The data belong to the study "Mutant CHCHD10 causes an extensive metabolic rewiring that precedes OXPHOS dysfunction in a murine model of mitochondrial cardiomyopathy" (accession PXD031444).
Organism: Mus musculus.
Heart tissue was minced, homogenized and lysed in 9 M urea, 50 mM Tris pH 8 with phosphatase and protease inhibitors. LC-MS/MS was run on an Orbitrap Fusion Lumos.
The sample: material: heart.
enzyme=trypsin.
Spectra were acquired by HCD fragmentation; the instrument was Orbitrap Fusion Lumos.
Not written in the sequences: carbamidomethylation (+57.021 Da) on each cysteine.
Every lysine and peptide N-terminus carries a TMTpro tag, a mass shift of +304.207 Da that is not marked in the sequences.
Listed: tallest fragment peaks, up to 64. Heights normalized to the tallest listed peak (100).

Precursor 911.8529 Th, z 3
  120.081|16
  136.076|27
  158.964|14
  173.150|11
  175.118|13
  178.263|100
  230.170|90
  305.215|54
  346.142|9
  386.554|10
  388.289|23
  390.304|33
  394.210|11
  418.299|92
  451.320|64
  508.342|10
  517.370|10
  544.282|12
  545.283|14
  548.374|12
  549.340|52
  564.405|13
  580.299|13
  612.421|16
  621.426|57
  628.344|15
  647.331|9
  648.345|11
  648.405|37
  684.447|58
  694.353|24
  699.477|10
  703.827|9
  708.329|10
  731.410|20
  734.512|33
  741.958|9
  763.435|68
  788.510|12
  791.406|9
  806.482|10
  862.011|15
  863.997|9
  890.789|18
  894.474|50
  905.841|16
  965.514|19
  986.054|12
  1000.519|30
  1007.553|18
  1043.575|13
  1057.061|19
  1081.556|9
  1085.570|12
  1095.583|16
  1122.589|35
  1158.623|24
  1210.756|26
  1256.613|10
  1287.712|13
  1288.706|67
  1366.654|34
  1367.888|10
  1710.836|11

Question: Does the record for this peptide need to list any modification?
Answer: No reportable modification.

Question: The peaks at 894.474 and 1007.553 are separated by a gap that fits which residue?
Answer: The distance between the peaks is 113.079, which fits the residue mass of leucine or isoleucine (L/I), 113.084.

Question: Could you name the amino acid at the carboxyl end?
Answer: K, lysine.

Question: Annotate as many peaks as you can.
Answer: 451.320 [y1]; 564.405 [y2]; 621.426 [y3]; 734.512 [y4]; 612.421 [y6^2]; 1367.888 [y8]; 684.447 [y8^2]; 741.958 [y9^2]; 806.482 [y10^2]; 863.997 [y11^2]; 986.054 [y13^2]; 1043.575 [y14^2]; 1158.623 [y16^2]; 418.299 [b1]; 549.340 [b2]; 648.405 [b3]; 763.435 [b4]; 894.474 [b5]; 1007.553 [b6]; 1122.589 [b7]; 1366.654 [b9]; 1000.519 [b13^2]; 1057.061 [b14^2]; 1085.570 [b15^2]; 390.304 [a1]; 905.841 [precursor-18^3]; 346.142 [int(MVD)]; 305.215 [intact tag]

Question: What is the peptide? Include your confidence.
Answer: IMVDMLDEDGSGKLGLK (confidence 99%)